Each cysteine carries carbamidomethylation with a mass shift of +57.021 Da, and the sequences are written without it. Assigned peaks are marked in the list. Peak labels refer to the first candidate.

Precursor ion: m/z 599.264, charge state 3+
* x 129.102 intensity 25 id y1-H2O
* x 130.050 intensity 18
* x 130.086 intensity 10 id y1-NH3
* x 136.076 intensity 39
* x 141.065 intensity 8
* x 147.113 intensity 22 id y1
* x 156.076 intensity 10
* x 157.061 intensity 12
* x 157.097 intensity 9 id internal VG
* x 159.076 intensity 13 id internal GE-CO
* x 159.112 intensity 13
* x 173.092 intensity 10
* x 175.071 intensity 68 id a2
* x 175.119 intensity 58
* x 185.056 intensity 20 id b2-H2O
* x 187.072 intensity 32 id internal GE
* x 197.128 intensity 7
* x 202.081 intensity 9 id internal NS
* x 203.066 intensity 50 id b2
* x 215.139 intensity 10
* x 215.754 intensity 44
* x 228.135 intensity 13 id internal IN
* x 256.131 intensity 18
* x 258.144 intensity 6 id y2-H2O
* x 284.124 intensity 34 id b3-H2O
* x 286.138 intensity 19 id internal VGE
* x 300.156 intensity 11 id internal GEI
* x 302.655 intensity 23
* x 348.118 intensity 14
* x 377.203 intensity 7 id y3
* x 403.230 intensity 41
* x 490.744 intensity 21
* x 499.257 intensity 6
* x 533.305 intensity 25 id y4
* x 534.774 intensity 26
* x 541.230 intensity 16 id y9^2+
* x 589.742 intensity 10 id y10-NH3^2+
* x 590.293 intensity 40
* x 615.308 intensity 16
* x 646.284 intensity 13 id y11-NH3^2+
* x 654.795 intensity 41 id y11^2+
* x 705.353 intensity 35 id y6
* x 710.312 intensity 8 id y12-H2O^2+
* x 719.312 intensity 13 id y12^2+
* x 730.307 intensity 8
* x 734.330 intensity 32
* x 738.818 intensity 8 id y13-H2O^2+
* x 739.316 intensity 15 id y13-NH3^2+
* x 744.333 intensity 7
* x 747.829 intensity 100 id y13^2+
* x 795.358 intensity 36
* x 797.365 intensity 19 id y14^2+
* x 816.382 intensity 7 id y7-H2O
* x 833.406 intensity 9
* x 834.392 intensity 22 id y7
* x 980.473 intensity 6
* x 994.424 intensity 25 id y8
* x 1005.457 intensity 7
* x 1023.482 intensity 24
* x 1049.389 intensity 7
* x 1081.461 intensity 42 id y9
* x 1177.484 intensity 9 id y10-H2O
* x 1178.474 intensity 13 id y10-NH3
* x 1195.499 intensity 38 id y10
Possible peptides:
1) DSVGEINSCEGDRTEK - 99%
Elemental formula: C69H114N22O32S
Backbone bonds with an ion: 12 of 15
From protein: Tryptophan--tRNA ligase, cytoplasmic (EmuJ_000394100, A0A068XWZ2)
Stretches of unproven order: D1-S2, G11-D12, T14-E15

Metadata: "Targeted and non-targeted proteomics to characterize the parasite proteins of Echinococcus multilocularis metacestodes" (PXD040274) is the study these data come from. organism=Echinococcus multilocularis. Sample details: material: metacestode vesicle tissue; method: nanoLC C18, Q Exactive, data-dependent label-free. Cleaved with trypsin. For these spectra the fragmentation method was HCD.